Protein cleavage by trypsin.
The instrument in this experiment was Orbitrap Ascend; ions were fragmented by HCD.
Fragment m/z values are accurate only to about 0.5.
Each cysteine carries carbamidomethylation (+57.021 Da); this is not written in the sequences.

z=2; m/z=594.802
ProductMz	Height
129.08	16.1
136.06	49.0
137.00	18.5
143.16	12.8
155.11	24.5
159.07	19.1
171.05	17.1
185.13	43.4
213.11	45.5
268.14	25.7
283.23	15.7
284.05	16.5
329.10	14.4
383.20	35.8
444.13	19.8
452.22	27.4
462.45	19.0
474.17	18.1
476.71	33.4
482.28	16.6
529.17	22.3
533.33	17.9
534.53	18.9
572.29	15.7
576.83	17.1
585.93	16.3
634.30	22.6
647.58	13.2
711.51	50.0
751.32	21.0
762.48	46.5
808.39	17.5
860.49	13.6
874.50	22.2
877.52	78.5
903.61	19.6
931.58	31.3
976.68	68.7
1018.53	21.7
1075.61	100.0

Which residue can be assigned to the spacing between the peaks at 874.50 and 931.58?
Spacing 57.08 -> glycine (G), residue mass 57.02.

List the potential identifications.
IGSGYDNVDIK(+8)
Est. probability: 99%

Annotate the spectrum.
mz,ion
155.11,y1+
268.14,y2+
383.20,y3+
482.28,y4+
711.51,y6+
874.50,y7+
931.58,y8+
1018.53,y9+
1075.61,y10+
171.05,b2+
143.16,a2+
585.93,p-H2O++
136.06,imm Y

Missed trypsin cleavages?
No.

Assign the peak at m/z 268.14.
The peak at m/z 268.14 comes from y2+, that is, the last 2 residues (IK), charge 1+.

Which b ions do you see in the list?
b2.

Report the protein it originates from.
C-terminal-binding protein 2 (CTBP2, P56545), residues 104 to 114.